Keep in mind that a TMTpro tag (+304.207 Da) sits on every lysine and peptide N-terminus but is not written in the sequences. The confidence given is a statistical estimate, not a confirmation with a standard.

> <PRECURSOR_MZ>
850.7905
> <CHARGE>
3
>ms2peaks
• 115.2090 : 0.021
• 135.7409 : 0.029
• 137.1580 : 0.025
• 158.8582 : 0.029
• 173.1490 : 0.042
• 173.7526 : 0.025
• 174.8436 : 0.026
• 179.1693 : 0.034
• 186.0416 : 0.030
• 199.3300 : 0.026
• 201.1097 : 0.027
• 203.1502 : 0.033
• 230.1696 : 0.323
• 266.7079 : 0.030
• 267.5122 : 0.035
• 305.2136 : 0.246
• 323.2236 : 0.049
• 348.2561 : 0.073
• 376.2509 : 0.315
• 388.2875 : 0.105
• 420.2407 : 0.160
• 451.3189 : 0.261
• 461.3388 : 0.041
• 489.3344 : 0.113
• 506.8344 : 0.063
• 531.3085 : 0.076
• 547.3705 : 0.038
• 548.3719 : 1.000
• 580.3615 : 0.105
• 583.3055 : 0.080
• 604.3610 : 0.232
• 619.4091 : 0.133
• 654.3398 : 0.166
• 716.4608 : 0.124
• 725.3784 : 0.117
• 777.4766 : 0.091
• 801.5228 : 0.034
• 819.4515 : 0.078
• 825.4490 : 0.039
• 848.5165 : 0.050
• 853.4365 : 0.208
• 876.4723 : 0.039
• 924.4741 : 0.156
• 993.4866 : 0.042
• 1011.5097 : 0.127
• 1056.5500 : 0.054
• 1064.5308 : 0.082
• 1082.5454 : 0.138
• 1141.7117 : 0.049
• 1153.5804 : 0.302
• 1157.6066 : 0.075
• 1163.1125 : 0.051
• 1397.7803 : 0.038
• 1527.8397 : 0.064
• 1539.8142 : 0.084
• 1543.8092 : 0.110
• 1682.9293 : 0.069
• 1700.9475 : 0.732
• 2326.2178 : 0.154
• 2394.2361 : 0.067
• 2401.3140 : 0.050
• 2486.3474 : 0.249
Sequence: AIDTNGM[Oxidation]EEQEKEK, near certain, 99%
Elemental formula: C89[13C]21H183N21[15N]6O38S; Calculated mass: 2549.3465 Da; Precursor error: +1.3 ppm; Share of listed intensity explained: 23%; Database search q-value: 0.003; Species: Mus musculus; Precursor neutral mass: 2549.350 Da; Order taken from the database: T4-N5, E8-Q10
Labelled peaks: 451.3189 [y1 +K], 580.3615 [y2 +E], 506.8344 [y3^2 +K], 1141.7117 [y4 +E], 1527.8397 [y7 +EEQ], 376.2509 [b1 +A], 489.3344 [b2 +I], 604.3610 [b3 +D], 819.4515 [b5 +TN], 876.4723 [b6 +G], 348.2561 [a1], 461.3388 [a2], 305.2136 [whole tag]

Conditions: Taxon: Mus musculus. Recorded for this sample: strain: C57BL/6J; genotype: wild type; mixed in run: ages 6, 15, 24 and 30 months. Proteolysis was carried out with trypsin. Data were collected on Orbitrap Fusion Lumos.